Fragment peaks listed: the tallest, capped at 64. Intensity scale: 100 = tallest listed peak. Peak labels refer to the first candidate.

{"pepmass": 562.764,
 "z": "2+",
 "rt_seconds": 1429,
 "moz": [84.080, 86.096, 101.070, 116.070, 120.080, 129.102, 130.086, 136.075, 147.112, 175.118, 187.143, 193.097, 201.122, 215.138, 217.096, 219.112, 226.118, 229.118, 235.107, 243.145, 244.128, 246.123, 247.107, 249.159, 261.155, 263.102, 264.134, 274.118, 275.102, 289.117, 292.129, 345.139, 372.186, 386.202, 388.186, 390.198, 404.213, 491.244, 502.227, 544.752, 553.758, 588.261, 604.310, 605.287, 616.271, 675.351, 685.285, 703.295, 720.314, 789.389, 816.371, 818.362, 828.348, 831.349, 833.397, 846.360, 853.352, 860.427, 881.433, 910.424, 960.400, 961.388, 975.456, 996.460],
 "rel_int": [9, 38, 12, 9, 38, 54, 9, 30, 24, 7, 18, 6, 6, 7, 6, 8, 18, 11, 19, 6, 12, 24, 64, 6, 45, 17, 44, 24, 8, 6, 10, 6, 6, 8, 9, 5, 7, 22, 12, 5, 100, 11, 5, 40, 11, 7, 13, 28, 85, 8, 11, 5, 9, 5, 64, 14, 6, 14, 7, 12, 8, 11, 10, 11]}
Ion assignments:
mz,ion
84.080,immonium K-17
86.096,immonium L/I
101.070,a_1
129.102,y_1-18
130.086,y_1-17
136.075,immonium Y
147.112,y_1
201.122,internal-LD-28
229.118,internal-LD
243.145,y_2-18
244.128,y_2-17
246.123,y_4^2+
261.155,y_2
264.134,a_2
274.118,b_2-18
275.102,b_2-17
292.129,b_2
345.139,internal-NSE(+14.02)
386.202,y_3-18
388.186,b_3-17
404.213,y_3
491.244,y_4
502.227,b_4-18
553.758,precursor-18^2+
588.261,y_5-17
605.287,y_5
616.271,b_5-18
720.314,y_6
816.371,y_7-17
833.397,y_7
846.360,b_7-18
960.400,b_8-18
961.388,b_8-17
996.460,y_8
Assignment: QYLDNSE(+14.02)NK, probability 85%; else something else, probability 15%
Chemical formula: C47H73N13O19; Intensity explained: 68%; Bonds covered: 8 of 8; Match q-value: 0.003; Order not shown by the fragments: none

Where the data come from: Sample origin: Prevotella intermedia ATCC 25611 = DSM 20706. Recorded for this sample: strain: ATCC 25611. Digested with trypsin. The mass spectrometer used for acquisition was Orbitrap Fusion Lumos.